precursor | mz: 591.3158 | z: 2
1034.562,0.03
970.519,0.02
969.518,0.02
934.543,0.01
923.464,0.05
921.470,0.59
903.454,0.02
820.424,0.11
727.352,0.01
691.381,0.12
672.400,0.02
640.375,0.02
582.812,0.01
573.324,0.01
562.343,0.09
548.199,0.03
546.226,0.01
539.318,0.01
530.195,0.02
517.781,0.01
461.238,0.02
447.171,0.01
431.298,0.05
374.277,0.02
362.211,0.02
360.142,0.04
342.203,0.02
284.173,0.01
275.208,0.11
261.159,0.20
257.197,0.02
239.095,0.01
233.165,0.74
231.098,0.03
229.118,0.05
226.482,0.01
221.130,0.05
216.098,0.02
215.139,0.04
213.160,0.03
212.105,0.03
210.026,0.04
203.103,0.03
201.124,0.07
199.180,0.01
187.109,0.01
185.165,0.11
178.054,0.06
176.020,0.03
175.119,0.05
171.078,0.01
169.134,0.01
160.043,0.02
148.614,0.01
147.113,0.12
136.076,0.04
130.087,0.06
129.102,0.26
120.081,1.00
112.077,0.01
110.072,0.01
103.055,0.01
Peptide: FLTEEMGVKK
Estimated confidence: high
Molecular formula: C53H88N12O16S; Calculated mass: 1180.6162 Da; Mass error: +0.7 ppm; Intensity explained: 78%; Bond coverage: 9 of 9; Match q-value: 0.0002; Precursor neutral mass: 1180.617 Da
Interpreted peaks:
120.081  imm F
129.102  y(1)-H2O
130.087  y(1)-NH3
147.113  y(1)
203.103  int TE-CO
215.139  int LT
231.098  int TE
233.165  a(2)
257.197  y(2)-H2O
261.159  b(2)
275.208  y(2)
360.142  int TEE
362.211  b(3)
374.277  y(3)
431.298  y(4)
461.238  y(8)²⁺
517.781  y(9)²⁺
562.343  y(5)
691.381  y(6)
820.424  y(7)
903.454  y(8)-H2O
921.470  y(8)
1034.562  y(9)

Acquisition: Proteolysis was carried out with trypsin. The spectra were recorded on Orbitrap Fusion. Multiply charged fragments may be listed at their singly charged m/z, since the data were charge-deconvoluted.